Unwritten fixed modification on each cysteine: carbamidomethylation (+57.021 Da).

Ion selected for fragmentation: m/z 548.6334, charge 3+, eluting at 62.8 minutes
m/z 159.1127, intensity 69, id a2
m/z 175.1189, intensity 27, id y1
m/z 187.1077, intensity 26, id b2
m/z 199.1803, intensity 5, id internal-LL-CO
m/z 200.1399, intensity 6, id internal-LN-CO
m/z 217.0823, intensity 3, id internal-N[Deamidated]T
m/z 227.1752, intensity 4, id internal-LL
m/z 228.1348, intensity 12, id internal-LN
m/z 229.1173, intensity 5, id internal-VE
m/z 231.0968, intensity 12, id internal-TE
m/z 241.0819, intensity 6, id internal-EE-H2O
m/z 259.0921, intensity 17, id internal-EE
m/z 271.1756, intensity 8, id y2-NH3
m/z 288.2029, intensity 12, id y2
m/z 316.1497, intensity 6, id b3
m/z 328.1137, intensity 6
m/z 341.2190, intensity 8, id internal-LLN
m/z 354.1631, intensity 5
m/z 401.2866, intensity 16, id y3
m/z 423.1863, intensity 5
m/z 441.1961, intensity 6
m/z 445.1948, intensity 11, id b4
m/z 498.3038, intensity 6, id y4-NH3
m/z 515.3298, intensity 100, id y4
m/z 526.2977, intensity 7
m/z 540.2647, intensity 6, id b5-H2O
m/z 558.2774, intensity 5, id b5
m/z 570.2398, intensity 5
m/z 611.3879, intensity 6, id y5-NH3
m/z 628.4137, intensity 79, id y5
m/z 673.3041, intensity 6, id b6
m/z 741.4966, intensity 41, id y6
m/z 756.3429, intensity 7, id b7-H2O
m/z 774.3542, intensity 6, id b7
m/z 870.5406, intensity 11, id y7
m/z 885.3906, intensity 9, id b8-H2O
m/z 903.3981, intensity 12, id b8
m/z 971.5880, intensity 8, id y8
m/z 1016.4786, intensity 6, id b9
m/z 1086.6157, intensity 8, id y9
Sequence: SVEELN[Deamidated]TELLNLLR
Estimated confidence: firm
Modifications: deamidation on N6
Formula: C71H122N18O26
Monoisotopic mass: 1642.8778 Da
Intensity explained: 95%
Cleavages seen: 12 of 13
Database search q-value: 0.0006
Measured neutral mass: 1642.878 Da
Order not fixed by the main ion series: S1-V2

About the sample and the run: The sample: method: data-dependent acquisition. Digestion: trypsin. The spectra were recorded with HCD fragmentation.